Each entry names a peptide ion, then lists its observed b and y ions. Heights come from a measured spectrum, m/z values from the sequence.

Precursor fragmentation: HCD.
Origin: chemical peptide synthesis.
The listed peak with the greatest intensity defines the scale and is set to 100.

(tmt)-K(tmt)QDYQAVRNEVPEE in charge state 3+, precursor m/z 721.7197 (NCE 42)
148.060 8 y(1)
277.103 8 y(2)
294.218 8 b(1)++
358.247 6 b(2)++
374.156 31 y(3)
415.760 100 b(3)++
473.224 1 y(4)
497.292 15 b(4)++
561.321 44 b(5)++
587.428 7 b(1)
596.840 46 b(6)++
646.374 18 b(7)++
715.487 1 b(2)
724.425 5 b(8)++
781.446 5 b(9)++
830.514 13 b(3)
845.967 16 b(10)++
872.411 1 y(7)
895.502 2 b(11)++
971.479 2 y(8)
993.577 3 b(4)
1042.516 3 y(9)
1121.635 3 b(5)
1170.575 2 y(10)
1192.673 3 b(6)
1291.741 1 b(7)
1333.638 8 y(11)
1448.665 2 y(12)

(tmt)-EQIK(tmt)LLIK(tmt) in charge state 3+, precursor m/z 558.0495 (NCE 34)
359.213 56 b(1)
376.276 90 y(1)
479.310 77 b(4)++
487.271 44 b(2)
489.360 78 y(2)
535.852 87 b(5)++
536.897 37 y(5)++
592.394 100 b(6)++
593.439 25 y(6)++
600.355 30 b(3)
602.444 61 y(3)
648.936 47 b(7)++
657.468 65 y(7)++
715.528 43 y(4)
1070.697 9 b(5)
1072.786 6 y(5)
1183.781 10 b(6)

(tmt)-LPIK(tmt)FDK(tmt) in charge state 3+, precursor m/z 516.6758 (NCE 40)
343.254 53 b(1)
376.276 40 y(1)
440.307 3 b(2)
455.828 4 b(4)++
491.303 11 y(2)
498.318 13 y(4)++
529.362 2 b(5)++
553.391 4 b(3)
554.860 6 y(5)++
586.876 12 b(6)++
603.387 100 y(6)++
638.371 21 y(3)
995.629 3 y(4)
1205.766 2 y(6)

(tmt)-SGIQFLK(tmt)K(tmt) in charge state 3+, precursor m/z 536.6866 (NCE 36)
317.202 44 b(1)
367.270 25 y(2)++
374.224 39 b(2)
376.276 96 y(1)
423.812 32 y(3)++
487.308 69 b(3)
497.347 51 y(4)++
561.376 65 y(5)++
615.366 76 b(4)
616.892 71 b(7)++
617.918 37 y(6)++
646.429 100 y(7)++
733.534 42 y(2)
762.435 47 b(5)
846.618 28 y(3)
875.519 27 b(6)
993.686 24 y(4)
1121.745 14 y(5)

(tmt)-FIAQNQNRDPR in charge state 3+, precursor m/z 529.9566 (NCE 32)
175.119 6 y(1)
272.172 73 y(2)
377.239 2 b(1)
490.323 2 b(2)
561.360 1 b(3)
601.336 2 b(8)++
658.849 100 b(9)++

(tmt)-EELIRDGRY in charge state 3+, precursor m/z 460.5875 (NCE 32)
182.081 100 y(1)
338.182 14 y(2)
359.213 19 b(1)
390.212 5 y(6)++
395.204 38 y(3)
435.766 5 b(5)++
446.754 29 y(7)++
488.255 95 b(2)
493.279 57 b(6)++
510.231 38 y(4)
511.275 19 y(8)++
521.790 10 b(7)++
601.339 86 b(3)
714.424 10 b(4)

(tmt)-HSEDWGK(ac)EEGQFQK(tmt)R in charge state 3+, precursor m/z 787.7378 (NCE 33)
175.119 17 y(1)
266.692 2 y(2)++
330.721 3 y(3)++
367.229 32 b(1)
404.256 2 y(4)++
442.709 2 b(5)++
454.261 8 b(2)
468.285 3 y(5)++
496.796 55 y(6)++
532.377 3 y(2)
556.272 7 b(7)++
561.317 27 y(7)++
583.304 11 b(3)
620.793 7 b(8)++
625.838 6 y(8)++
660.435 2 y(3)
685.315 5 b(9)++
698.331 65 b(4)
710.891 6 y(9)++
713.825 3 b(10)++
739.402 11 y(10)++
777.855 2 b(11)++
807.504 5 y(4)
832.441 100 y(11)++
851.389 2 b(12)++
884.410 7 b(5)
889.955 13 y(12)++
935.562 2 y(5)
941.431 7 b(6)
954.476 9 y(13)++
992.584 7 y(6)
997.992 38 y(14)++
1094.047 16 b(14)++
1111.537 6 b(7)
1121.626 5 y(7)
1240.580 6 b(8)
1250.669 3 y(8)
1369.622 6 b(9)
1477.796 3 y(10)

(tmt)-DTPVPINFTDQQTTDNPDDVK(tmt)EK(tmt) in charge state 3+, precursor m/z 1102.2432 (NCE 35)
345.197 30 b(1)
376.276 19 y(1)
431.792 3 y(3)++
446.245 30 b(2)
481.326 32 y(4)++
505.318 9 y(2)
538.839 22 y(5)++
543.298 4 b(3)
596.353 3 y(6)++
642.366 100 b(4)
644.879 26 y(7)++
701.901 26 y(8)++
739.419 4 b(5)
759.414 3 y(9)++
809.938 4 y(10)++
852.503 21 b(6)
860.462 5 y(11)++
862.576 13 y(3)
924.491 2 y(12)++
961.645 15 y(4)
966.546 16 b(7)
988.520 5 y(13)++
1046.034 1 y(14)++
1076.672 12 y(5)
1096.558 9 y(15)++
1113.614 9 b(8)
1170.092 1 y(16)++
1191.698 4 y(6)
1214.662 5 b(9)
1288.751 23 y(7)
1329.689 10 b(10)
1332.182 2 y(19)++
1402.794 9 y(8)
1457.747 2 b(11)
1517.821 3 y(9)
1618.869 4 y(10)
1719.917 3 y(11)
1902.928 1 b(15)

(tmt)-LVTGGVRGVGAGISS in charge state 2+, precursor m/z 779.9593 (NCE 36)
106.050 2 y(1)
193.082 17 y(2)
343.254 100 b(1)
363.187 1 y(4)
442.323 48 b(2)
456.795 16 b(7)++
485.306 5 b(8)++
491.246 2 y(6)
534.840 4 b(9)++
543.370 16 b(3)
563.351 6 b(10)++
598.869 9 b(11)++
600.392 6 b(4)
627.380 33 b(12)++
647.336 1 y(8)
657.413 10 b(5)
683.922 31 b(13)++
727.438 35 b(14)++
756.482 15 b(6)
803.437 4 y(9)
902.505 1 y(10)
912.583 3 b(7)
959.527 4 y(11)
1016.548 15 y(12)
1068.673 1 b(9)
1117.596 32 y(13)
1196.731 1 b(11)
1216.664 33 y(14)
1253.753 4 b(12)

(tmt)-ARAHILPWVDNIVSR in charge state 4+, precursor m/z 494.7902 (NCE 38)
175.119 19 y(1)
262.151 17 y(2)
333.206 20 b(4)++
361.219 52 y(3)
389.748 35 b(5)++
392.240 2 b(8)+++
446.290 100 b(6)++
474.303 13 y(4)
494.816 46 b(7)++
587.856 52 b(8)++
588.346 48 y(5)
601.347 2 b(14)+++
665.404 7 b(4)
694.904 18 b(10)++
703.373 32 y(6)
751.925 8 b(11)++
778.489 5 b(5)
802.442 5 y(7)
891.573 16 b(6)